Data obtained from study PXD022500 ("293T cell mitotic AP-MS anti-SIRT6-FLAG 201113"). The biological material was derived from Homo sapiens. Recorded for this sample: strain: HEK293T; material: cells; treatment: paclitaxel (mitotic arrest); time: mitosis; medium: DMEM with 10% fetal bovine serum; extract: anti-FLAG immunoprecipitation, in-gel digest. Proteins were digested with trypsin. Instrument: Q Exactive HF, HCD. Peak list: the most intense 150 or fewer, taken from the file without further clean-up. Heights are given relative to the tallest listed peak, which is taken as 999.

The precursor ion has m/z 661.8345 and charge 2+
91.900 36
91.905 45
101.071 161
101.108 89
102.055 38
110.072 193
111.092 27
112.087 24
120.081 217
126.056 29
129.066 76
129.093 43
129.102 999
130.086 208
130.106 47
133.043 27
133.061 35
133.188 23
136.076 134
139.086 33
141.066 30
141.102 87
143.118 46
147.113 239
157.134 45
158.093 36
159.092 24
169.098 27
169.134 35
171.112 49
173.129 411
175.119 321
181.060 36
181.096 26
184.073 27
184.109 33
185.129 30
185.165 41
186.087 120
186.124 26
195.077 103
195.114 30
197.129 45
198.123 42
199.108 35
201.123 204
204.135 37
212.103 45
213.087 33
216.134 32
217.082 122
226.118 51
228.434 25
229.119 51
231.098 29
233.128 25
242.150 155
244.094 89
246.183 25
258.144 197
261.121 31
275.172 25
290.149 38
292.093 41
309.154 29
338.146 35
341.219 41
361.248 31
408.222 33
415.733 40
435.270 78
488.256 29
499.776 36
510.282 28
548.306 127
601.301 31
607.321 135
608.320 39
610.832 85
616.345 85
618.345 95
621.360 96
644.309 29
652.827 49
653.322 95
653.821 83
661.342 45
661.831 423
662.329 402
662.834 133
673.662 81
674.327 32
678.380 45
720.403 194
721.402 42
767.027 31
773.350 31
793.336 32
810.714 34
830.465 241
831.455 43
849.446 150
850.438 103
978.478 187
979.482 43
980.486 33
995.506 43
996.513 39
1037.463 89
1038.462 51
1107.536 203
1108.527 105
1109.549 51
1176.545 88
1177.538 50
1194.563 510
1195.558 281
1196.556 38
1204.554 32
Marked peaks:
175.119 → y1 +R
435.270 → y3 +FL
607.321 → y4 +D(cam)
720.403 → y5 +I
849.446 → y6 +E
1107.536 → y8 +EE
1194.563 → y9 +S
216.134 → b2 +KS
158.093 → y1-NH3
1176.545 → y9-H2O
198.123 → b2-H2O
199.108 → b2-NH3
101.108 → a1
652.827 → prec-H2O(2+)
653.322 → prec-NH3(2+)
661.831 → prec(2+)
102.055 → immonium E
112.087 → immonium R-NH3
120.081 → immonium F
608.320 → y4 iso1
653.821 → prec-NH3(2+) iso1
662.329 → prec(2+) iso1
662.834 → prec(2+) iso2
721.402 → y5 iso1
1195.558 → y9 iso1
1196.556 → y9 iso2
Match: KSEEEID(cam)FLR 90%
Chemical formula: C57H91N15O21 | Mass error: +2.3 ppm | Explained intensity: 35% | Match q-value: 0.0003 | Protein match: Eukaryotic translation initiation factor 3 subunit L (EIF3L, Q9Y262) | Location: 207-216 | Organism: Homo sapiens